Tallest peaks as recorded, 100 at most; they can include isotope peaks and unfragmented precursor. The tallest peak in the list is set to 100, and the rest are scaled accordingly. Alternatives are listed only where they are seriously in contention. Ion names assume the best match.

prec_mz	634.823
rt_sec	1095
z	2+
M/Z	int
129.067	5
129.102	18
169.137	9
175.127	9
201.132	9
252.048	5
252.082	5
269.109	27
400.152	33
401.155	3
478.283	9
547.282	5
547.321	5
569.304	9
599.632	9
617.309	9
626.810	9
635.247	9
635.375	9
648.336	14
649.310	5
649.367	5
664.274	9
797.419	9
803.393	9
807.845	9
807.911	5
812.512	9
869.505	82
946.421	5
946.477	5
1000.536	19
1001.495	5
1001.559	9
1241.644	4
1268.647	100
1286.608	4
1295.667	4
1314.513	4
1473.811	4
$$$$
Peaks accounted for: 869.51 y7; 1000.54 y8 +M; 569.30 y9++ +H; 269.11 b2 +MH; 400.15 b3 +M; 1268.65 prec; 401.16 b3 isotope
Proposed peptide: MHMPLHSIFR
Confidence in the match: good
Mods: none; Elemental formula: C57H89N17O12S2; Share of listed intensity explained: 53%; Bond coverage: 3 of 9; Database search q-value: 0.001; Observed mass: 1267.631 Da; Order not shown by the fragments: P4-R10

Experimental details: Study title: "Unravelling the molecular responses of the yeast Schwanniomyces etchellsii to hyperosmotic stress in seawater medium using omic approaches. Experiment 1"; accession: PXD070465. Sample conditions: organism: Schwanniomyces etchellsii; strain: CECT 11406; material: yeast cells. enzyme=trypsin. Instrument | TripleTOF 6600+.